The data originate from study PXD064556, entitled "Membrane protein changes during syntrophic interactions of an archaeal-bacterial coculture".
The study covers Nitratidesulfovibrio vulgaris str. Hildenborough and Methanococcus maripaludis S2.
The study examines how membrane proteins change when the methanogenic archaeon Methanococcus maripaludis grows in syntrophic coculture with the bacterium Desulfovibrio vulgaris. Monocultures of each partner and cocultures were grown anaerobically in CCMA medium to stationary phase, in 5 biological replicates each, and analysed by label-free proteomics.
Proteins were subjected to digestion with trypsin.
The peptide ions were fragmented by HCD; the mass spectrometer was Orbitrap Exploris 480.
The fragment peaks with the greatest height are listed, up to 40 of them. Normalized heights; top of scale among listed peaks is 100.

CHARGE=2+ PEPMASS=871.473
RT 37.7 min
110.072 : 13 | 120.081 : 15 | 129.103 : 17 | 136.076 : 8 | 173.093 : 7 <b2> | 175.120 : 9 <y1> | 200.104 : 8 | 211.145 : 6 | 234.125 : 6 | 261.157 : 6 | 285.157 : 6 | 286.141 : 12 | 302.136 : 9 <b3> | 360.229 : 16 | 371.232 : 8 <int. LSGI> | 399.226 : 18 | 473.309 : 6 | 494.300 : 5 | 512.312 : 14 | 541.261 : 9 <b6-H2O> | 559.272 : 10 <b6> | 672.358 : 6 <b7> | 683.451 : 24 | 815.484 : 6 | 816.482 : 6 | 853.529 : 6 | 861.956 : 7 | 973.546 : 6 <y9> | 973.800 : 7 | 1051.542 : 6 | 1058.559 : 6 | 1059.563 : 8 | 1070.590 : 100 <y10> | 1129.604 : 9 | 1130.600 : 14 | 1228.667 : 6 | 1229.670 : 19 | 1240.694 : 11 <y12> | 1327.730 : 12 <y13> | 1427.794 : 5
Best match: TAELSGIPAETILEAAR
Reliability: tentative
Lower-ranked matches: TAEISGIPAETIIEAAR (tentative)
The I/L forms fit the peaks equally well.
Measured neutral mass: 1740.931 Da